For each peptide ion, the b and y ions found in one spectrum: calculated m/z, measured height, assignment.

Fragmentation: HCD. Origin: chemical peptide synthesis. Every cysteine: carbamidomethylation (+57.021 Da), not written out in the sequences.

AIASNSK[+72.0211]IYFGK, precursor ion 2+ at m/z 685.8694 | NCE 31
147.11   46 y1
185.13   100 b2
204.13   37 y2
256.17   18 b3
343.20   2 b4
351.20   24 y3
429.24   4 b8++
514.27   49 y4
514.77   4 y8++
544.27   3 b6
593.81   2 y10++
627.35   15 y5
827.47   9 y6
857.47   1 b8
914.50   21 y7
1028.54   9 y8
1115.57   25 y9
1186.61   27 y10

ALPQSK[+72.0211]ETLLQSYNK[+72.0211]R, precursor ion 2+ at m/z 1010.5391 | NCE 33
175.12   34 y1
185.13   7 b2
375.24   14 y2
489.28   19 y3
641.36   6 b11++
652.34   21 y4
739.37   78 y5
826.43   4 b7
867.43   92 y6
918.48   55 y14++
923.48   3 b15++
927.48   5 b8
980.52   100 y7
1040.56   5 b9
1093.60   48 y8
1194.65   83 y9
1323.69   74 y10
1523.81   37 y11
1610.84   83 y12
1738.90   6 y13
1835.95   9 y14

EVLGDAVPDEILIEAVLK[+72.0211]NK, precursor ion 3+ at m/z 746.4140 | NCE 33
147.11   92 y1
229.12   53 b2
261.16   56 y2
461.27   100 y3
574.36   67 y4
673.42   71 y5
684.36   83 b7
744.46   76 y6
873.50   70 y7
986.59   74 y8